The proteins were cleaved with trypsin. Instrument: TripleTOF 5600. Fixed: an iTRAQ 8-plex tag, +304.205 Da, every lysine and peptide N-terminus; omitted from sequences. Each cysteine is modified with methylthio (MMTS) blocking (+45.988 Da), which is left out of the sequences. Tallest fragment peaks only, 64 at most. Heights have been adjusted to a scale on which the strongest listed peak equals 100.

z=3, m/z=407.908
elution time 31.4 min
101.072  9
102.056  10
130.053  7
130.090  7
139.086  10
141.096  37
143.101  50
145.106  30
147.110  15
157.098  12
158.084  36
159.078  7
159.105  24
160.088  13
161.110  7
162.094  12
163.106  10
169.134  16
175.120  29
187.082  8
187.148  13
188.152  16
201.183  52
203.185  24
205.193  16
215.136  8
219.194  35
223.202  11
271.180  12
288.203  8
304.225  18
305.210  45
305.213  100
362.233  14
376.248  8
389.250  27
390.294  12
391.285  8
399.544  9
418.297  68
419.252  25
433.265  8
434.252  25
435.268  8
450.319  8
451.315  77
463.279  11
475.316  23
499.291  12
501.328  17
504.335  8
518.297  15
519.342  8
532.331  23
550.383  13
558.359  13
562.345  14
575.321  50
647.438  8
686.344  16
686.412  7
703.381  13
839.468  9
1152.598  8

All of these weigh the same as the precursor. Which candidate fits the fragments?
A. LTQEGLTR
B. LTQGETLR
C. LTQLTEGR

B
Totals of matched b and y ions: 6 for A, 8 for B and 5 for C.

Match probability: 99%
Peak identities:
101.07 imm. Q
102.06 imm. E
175.12 y1
271.18 y2-NH3
288.20 y2
305.21 whole tag
389.25 y3
390.29 a1
418.30 b1
501.33 b2-H2O
518.30 y4
519.34 b2
575.32 y5
686.34 y6-NH3
686.41 b4-H2O
703.38 y6